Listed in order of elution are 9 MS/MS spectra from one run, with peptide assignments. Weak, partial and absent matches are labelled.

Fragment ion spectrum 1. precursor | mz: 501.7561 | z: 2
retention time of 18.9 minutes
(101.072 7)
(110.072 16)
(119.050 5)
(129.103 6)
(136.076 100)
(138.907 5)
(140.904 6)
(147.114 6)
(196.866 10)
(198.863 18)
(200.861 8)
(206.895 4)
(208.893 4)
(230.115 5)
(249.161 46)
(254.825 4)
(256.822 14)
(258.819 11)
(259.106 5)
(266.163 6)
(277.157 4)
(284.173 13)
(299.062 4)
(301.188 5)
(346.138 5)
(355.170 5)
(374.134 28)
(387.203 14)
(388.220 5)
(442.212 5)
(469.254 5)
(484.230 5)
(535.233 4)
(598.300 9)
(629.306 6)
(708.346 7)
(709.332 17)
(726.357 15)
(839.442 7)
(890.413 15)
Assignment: YLQENAHK 0.99
Modifications: none | Bond coverage: 6 of 7 | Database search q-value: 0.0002 | Measured neutral mass: 1001.498 Da
Fragment annotation:
(101.072 7) "imm(Q)"
(110.072 16) "imm(H)"
(119.050 5) "unknown"
(129.103 6) "y1-H2O+"
(136.076 100) "imm(Y)"
(138.907 5) "unknown"
(140.904 6) "unknown"
(147.114 6) "y1+"
(196.866 10) "unknown"
(198.863 18) "unknown"
(200.861 8) "unknown"
(206.895 4) "unknown"
(208.893 4) "unknown"
(230.115 5) "unknown"
(249.161 46) "a2+"
(254.825 4) "unknown"
(256.822 14) "unknown"
(258.819 11) "unknown"
(259.106 5) "unknown"
(266.163 6) "y2-H2O+"
(277.157 4) "b2+"
(284.173 13) "y2+"
(299.062 4) "unknown"
(301.188 5) "unknown"
(346.138 5) "unknown"
(355.170 5) "y6-NH3++"
(374.134 28) "unknown"
(387.203 14) "b3-H2O+"
(388.220 5) "unknown"
(442.212 5) "unknown"
(469.254 5) "y4+"
(484.230 5) "unknown"
(535.233 4) "unknown"
(598.300 9) "y5+"
(629.306 6) "unknown"
(708.346 7) "y6-H2O+"
(709.332 17) "y6-NH3+"
(726.357 15) "y6+"
(839.442 7) "y7+"
(890.413 15) "unknown"

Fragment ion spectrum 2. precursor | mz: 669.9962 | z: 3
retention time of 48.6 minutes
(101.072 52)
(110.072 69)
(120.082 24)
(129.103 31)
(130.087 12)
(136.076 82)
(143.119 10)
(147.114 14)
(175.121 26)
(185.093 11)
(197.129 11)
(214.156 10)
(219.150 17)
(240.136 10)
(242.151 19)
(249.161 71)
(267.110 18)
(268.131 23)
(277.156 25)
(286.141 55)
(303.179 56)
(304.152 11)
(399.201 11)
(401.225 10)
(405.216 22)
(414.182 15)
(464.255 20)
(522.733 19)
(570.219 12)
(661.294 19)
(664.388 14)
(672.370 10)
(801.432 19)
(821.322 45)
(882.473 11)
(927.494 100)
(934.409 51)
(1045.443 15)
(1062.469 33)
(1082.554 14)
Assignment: HESTDKEVAELQELHDK 0.90
Modifications: none | Bond coverage: 7 of 16 | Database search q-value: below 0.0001 | Measured neutral mass: 2006.967 Da
Fragment annotation:
(101.072 52) "imm(Q)"
(110.072 69) "imm(H)"
(120.082 24) "unknown"
(129.103 31) "y1-H2O+"
(130.087 12) "y1-NH3+"
(136.076 82) "unknown"
(143.119 10) "unknown"
(147.114 14) "y1+"
(175.121 26) "unknown"
(185.093 11) "unknown"
(197.129 11) "unknown"
(214.156 10) "unknown"
(219.150 17) "unknown"
(240.136 10) "unknown"
(242.151 19) "unknown"
(249.161 71) "unknown"
(267.110 18) "b2+"
(268.131 23) "unknown"
(277.156 25) "unknown"
(286.141 55) "unknown"
(303.179 56) "unknown"
(304.152 11) "unknown"
(399.201 11) "y3+"
(401.225 10) "unknown"
(405.216 22) "unknown"
(414.182 15) "b7++"
(464.255 20) "unknown"
(522.733 19) "unknown"
(570.219 12) "b5+"
(661.294 19) "unknown"
(664.388 14) "unknown"
(672.370 10) "unknown"
(801.432 19) "unknown"
(821.322 45) "unknown"
(882.473 11) "y7+"
(927.494 100) "unknown"
(934.409 51) "unknown"
(1045.443 15) "unknown"
(1062.469 33) "unknown"
(1082.554 14) "y9+"
Likely interfering peptide: YLQLC(cam)NEDQR, 2+, precursor 669.81. Ions: y1+ (175.121); b2+ (277.156); y2+ (303.179); b3+ (405.216); y5+ (661.294); y6+ (821.322); y7+ (934.409); y8+ (1062.469)

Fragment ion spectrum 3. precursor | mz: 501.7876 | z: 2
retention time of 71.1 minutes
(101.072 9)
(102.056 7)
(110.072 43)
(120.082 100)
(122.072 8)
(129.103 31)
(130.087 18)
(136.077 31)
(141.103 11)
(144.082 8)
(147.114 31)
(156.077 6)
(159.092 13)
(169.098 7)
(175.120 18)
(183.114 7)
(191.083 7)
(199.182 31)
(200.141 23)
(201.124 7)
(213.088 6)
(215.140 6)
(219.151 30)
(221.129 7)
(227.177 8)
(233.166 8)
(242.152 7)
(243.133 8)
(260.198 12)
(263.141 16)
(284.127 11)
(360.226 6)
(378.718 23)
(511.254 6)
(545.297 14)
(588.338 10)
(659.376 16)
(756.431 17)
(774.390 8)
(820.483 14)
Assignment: VFPADINVK 0.99
Modifications: none | Bond coverage: 5 of 8 | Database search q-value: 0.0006 | Measured neutral mass: 1001.561 Da
Fragment annotation:
(101.072 9) "unknown"
(102.056 7) "unknown"
(110.072 43) "unknown"
(120.082 100) "imm(F)"
(122.072 8) "unknown"
(129.103 31) "y1-H2O+"
(130.087 18) "y1-NH3+"
(136.077 31) "unknown"
(141.103 11) "unknown"
(144.082 8) "unknown"
(147.114 31) "y1+"
(156.077 6) "unknown"
(159.092 13) "unknown"
(169.098 7) "unknown"
(175.120 18) "unknown"
(183.114 7) "unknown"
(191.083 7) "unknown"
(199.182 31) "unknown"
(200.141 23) "unknown"
(201.124 7) "unknown"
(213.088 6) "unknown"
(215.140 6) "unknown"
(219.151 30) "a2+"
(221.129 7) "unknown"
(227.177 8) "unknown"
(233.166 8) "unknown"
(242.152 7) "unknown"
(243.133 8) "unknown"
(260.198 12) "unknown"
(263.141 16) "unknown"
(284.127 11) "int. PAD"
(360.226 6) "y3+"
(378.718 23) "y7++"
(511.254 6) "int. PADIN"
(545.297 14) "unknown"
(588.338 10) "y5+"
(659.376 16) "y6+"
(756.431 17) "y7+"
(774.390 8) "unknown"
(820.483 14) "unknown"

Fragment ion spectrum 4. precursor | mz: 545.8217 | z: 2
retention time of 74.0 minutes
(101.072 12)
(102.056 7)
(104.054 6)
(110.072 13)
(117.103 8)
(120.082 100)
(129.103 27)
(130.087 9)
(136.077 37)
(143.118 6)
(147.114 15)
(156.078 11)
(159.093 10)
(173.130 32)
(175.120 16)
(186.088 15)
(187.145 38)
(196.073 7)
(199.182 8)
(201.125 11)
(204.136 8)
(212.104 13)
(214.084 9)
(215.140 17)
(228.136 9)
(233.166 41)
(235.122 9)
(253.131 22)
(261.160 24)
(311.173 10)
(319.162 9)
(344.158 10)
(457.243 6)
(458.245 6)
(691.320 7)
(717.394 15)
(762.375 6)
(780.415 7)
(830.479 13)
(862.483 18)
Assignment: FLIGTNAINK 0.90
Modifications: none | Bond coverage: 4 of 9 | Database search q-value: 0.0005 | Measured neutral mass: 1089.629 Da
Fragment annotation:
(101.072 12) "unknown"
(102.056 7) "unknown"
(104.054 6) "unknown"
(110.072 13) "unknown"
(117.103 8) "unknown"
(120.082 100) "imm(F)"
(129.103 27) "y1-H2O+"
(130.087 9) "y1-NH3+"
(136.077 37) "unknown"
(143.118 6) "unknown"
(147.114 15) "y1+"
(156.078 11) "unknown"
(159.093 10) "unknown"
(173.130 32) "unknown"
(175.120 16) "unknown"
(186.088 15) "unknown"
(187.145 38) "unknown"
(196.073 7) "unknown"
(199.182 8) "unknown"
(201.125 11) "unknown"
(204.136 8) "unknown"
(212.104 13) "unknown"
(214.084 9) "unknown"
(215.140 17) "unknown"
(228.136 9) "unknown"
(233.166 41) "a2+"
(235.122 9) "unknown"
(253.131 22) "unknown"
(261.160 24) "b2+"
(311.173 10) "unknown"
(319.162 9) "unknown"
(344.158 10) "int. GTNA"
(457.243 6) "unknown"
(458.245 6) "unknown"
(691.320 7) "unknown"
(717.394 15) "b7+"
(762.375 6) "unknown"
(780.415 7) "unknown"
(830.479 13) "b8+"
(862.483 18) "unknown"

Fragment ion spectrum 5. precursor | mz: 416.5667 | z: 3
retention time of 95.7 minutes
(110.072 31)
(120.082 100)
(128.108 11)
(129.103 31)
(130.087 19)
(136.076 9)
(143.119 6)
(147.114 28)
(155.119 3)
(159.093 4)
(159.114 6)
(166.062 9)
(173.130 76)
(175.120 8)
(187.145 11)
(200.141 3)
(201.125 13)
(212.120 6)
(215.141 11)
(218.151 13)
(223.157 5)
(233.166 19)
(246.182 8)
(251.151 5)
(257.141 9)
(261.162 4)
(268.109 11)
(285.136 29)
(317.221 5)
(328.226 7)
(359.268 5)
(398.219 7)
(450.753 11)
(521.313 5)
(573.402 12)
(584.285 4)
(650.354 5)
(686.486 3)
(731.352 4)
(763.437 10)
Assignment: SIFHLEGFVAK 0.99
Modifications: none | Bond coverage: 8 of 10 | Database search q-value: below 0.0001 | Measured neutral mass: 1246.678 Da
Fragment annotation:
(110.072 31) "imm(H)"
(120.082 100) "imm(F)"
(128.108 11) "unknown"
(129.103 31) "y1-H2O+"
(130.087 19) "y1-NH3+"
(136.076 9) "unknown"
(143.119 6) "unknown"
(147.114 28) "y1+"
(155.119 3) "unknown"
(159.093 4) "unknown"
(159.114 6) "y3++"
(166.062 9) "unknown"
(173.130 76) "a2+"
(175.120 8) "unknown"
(187.145 11) "unknown"
(200.141 3) "y2-H2O+"
(201.125 13) "b2+"
(212.120 6) "unknown"
(215.141 11) "unknown"
(218.151 13) "y2+"
(223.157 5) "int. HL-CO"
(233.166 19) "unknown"
(246.182 8) "unknown"
(251.151 5) "int. HL"
(257.141 9) "int. FH-CO"
(261.162 4) "y5++"
(268.109 11) "unknown"
(285.136 29) "int. FH"
(317.221 5) "y3+"
(328.226 7) "unknown"
(359.268 5) "unknown"
(398.219 7) "int. IFH"
(450.753 11) "y8++"
(521.313 5) "y5+"
(573.402 12) "unknown"
(584.285 4) "unknown"
(650.354 5) "y6+"
(686.486 3) "unknown"
(731.352 4) "unknown"
(763.437 10) "y7+"

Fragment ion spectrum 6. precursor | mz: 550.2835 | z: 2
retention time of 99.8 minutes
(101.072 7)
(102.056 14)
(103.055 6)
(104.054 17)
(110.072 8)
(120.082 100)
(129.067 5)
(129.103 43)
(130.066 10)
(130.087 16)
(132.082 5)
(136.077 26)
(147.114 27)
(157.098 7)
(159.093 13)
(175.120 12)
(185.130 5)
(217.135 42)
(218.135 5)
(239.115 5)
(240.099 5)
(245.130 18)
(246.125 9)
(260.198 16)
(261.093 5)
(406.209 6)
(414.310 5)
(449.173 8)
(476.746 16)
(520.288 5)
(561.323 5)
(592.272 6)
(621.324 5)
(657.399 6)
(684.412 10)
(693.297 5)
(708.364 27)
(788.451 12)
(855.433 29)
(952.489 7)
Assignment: FPFSTMEIK 0.99
Modifications: none | Bond coverage: 6 of 8 | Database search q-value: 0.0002 | Measured neutral mass: 1098.552 Da
Fragment annotation:
(101.072 7) "unknown"
(102.056 14) "imm(E)"
(103.055 6) "unknown"
(104.054 17) "imm(M)"
(110.072 8) "unknown"
(120.082 100) "imm(F)"
(129.067 5) "unknown"
(129.103 43) "y1-H2O+"
(130.066 10) "unknown"
(130.087 16) "y1-NH3+"
(132.082 5) "unknown"
(136.077 26) "unknown"
(147.114 27) "y1+"
(157.098 7) "unknown"
(159.093 13) "unknown"
(175.120 12) "unknown"
(185.130 5) "unknown"
(217.135 42) "a2+"
(218.135 5) "unknown"
(239.115 5) "unknown"
(240.099 5) "unknown"
(245.130 18) "b2+"
(246.125 9) "unknown"
(260.198 16) "y2+"
(261.093 5) "int. ME"
(406.209 6) "unknown"
(414.310 5) "unknown"
(449.173 8) "int. STME"
(476.746 16) "y8++"
(520.288 5) "y4+"
(561.323 5) "unknown"
(592.272 6) "unknown"
(621.324 5) "unknown"
(657.399 6) "unknown"
(684.412 10) "unknown"
(693.297 5) "int. PFSTME"
(708.364 27) "y6+"
(788.451 12) "unknown"
(855.433 29) "y7+"
(952.489 7) "y8+"

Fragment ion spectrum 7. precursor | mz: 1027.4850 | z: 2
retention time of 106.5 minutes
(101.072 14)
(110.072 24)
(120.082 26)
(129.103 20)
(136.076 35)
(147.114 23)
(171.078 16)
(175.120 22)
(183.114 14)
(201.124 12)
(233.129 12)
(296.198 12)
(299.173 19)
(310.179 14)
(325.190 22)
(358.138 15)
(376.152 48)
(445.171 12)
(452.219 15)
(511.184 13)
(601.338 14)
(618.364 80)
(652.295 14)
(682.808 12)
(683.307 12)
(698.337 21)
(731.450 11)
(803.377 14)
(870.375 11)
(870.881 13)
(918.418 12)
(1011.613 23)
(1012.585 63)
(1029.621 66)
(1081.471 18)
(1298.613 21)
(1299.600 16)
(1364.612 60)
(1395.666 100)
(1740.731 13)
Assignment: VTLPYDPWYDEAQHYR isolated at M+1 0.90
Modifications: none | Bond coverage: 7 of 15 | Measured neutral mass: 2052.955 Da (M+1 peak)
Fragment annotation:
(101.072 14) "imm(Q)"
(110.072 24) "imm(H)"
(120.082 26) "unknown"
(129.103 20) "unknown"
(136.076 35) "imm(Y)"
(147.114 23) "unknown"
(171.078 16) "unknown"
(175.120 22) "y1+"
(183.114 14) "b2-H2O+"
(201.124 12) "b2+"
(233.129 12) "unknown"
(296.198 12) "b3-H2O+"
(299.173 19) "unknown"
(310.179 14) "unknown"
(325.190 22) "unknown"
(358.138 15) "unknown"
(376.152 48) "int. PYD"
(445.171 12) "unknown"
(452.219 15) "unknown"
(511.184 13) "unknown"
(601.338 14) "unknown"
(618.364 80) "unknown"
(652.295 14) "unknown"
(682.808 12) "y10++"
(683.307 12) "y10++ M+1"
(698.337 21) "unknown"
(731.450 11) "unknown"
(803.377 14) "y6+"
(870.375 11) "y13++"
(870.881 13) "y13++ M+1"
(918.418 12) "y7+"
(1011.613 23) "unknown"
(1012.585 63) "unknown"
(1029.621 66) "unknown"
(1081.471 18) "y8+"
(1298.613 21) "unknown"
(1299.600 16) "unknown"
(1364.612 60) "y10+"
(1395.666 100) "unknown"
(1740.731 13) "unknown"

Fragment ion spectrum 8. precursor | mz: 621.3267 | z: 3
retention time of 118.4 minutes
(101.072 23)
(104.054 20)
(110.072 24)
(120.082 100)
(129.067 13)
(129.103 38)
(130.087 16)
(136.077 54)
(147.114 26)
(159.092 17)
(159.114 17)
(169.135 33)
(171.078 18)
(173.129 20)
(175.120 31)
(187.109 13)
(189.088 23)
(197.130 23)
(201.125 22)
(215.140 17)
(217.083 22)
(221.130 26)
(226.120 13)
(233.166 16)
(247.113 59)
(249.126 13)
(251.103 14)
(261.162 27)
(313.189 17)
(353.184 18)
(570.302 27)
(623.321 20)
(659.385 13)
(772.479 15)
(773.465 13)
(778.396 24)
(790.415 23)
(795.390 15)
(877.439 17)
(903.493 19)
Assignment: IDPQTNLVSVADDIYAK 0.60
Measured neutral mass: 1860.958 Da
Fragment annotation:
(101.072 23) "imm(Q)"
(104.054 20) "unknown"
(110.072 24) "unknown"
(120.082 100) "unknown"
(129.067 13) "unknown"
(129.103 38) "y1-H2O+"
(130.087 16) "y1-NH3+"
(136.077 54) "imm(Y)"
(147.114 26) "y1+"
(159.092 17) "unknown"
(159.114 17) "unknown"
(169.135 33) "unknown"
(171.078 18) "unknown"
(173.129 20) "unknown"
(175.120 31) "unknown"
(187.109 13) "unknown"
(189.088 23) "unknown"
(197.130 23) "unknown"
(201.125 22) "a2+"
(215.140 17) "unknown"
(217.083 22) "unknown"
(221.130 26) "unknown"
(226.120 13) "unknown"
(233.166 16) "unknown"
(247.113 59) "unknown"
(249.126 13) "unknown"
(251.103 14) "unknown"
(261.162 27) "unknown"
(313.189 17) "unknown"
(353.184 18) "unknown"
(570.302 27) "unknown"
(623.321 20) "unknown"
(659.385 13) "unknown"
(772.479 15) "unknown"
(773.465 13) "unknown"
(778.396 24) "unknown"
(790.415 23) "unknown"
(795.390 15) "y7+"
(877.439 17) "y8-NH3+"
(903.493 19) "unknown"

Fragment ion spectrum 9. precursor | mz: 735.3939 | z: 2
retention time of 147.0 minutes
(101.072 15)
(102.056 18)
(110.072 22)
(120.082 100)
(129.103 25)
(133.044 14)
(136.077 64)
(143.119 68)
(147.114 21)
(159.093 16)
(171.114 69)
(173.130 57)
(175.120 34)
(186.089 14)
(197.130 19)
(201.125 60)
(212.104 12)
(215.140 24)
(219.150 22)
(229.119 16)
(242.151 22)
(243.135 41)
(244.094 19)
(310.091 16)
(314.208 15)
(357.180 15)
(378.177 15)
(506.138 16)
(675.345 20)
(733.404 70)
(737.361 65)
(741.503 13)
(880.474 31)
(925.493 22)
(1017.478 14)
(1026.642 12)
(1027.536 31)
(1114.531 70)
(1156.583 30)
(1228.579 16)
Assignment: SLIEFFPNIYAR 0.99
Modifications: none | Bond coverage: 6 of 11 | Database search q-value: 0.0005 | Measured neutral mass: 1468.773 Da
Fragment annotation:
(101.072 15) "unknown"
(102.056 18) "imm(E)"
(110.072 22) "unknown"
(120.082 100) "imm(F)"
(129.103 25) "unknown"
(133.044 14) "unknown"
(136.077 64) "imm(Y)"
(143.119 68) "unknown"
(147.114 21) "unknown"
(159.093 16) "unknown"
(171.114 69) "unknown"
(173.130 57) "a2+"
(175.120 34) "y1+"
(186.089 14) "unknown"
(197.130 19) "unknown"
(201.125 60) "b2+"
(212.104 12) "unknown"
(215.140 24) "unknown"
(219.150 22) "unknown"
(229.119 16) "unknown"
(242.151 22) "unknown"
(243.135 41) "unknown"
(244.094 19) "unknown"
(310.091 16) "unknown"
(314.208 15) "b3+"
(357.180 15) "unknown"
(378.177 15) "unknown"
(506.138 16) "unknown"
(675.345 20) "unknown"
(733.404 70) "y6+"
(737.361 65) "unknown"
(741.503 13) "unknown"
(880.474 31) "y7+"
(925.493 22) "unknown"
(1017.478 14) "unknown"
(1026.642 12) "unknown"
(1027.536 31) "y8+"
(1114.531 70) "unknown"
(1156.583 30) "y9+"
(1228.579 16) "unknown"

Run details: The origin of the sample is Candida albicans. Sample conditions: material: isolated mitochondria; extract: FASP trypsin digest. Proteins were cut into peptides with trypsin. MS2 spectra: HCD, acquired on LTQ Orbitrap Elite.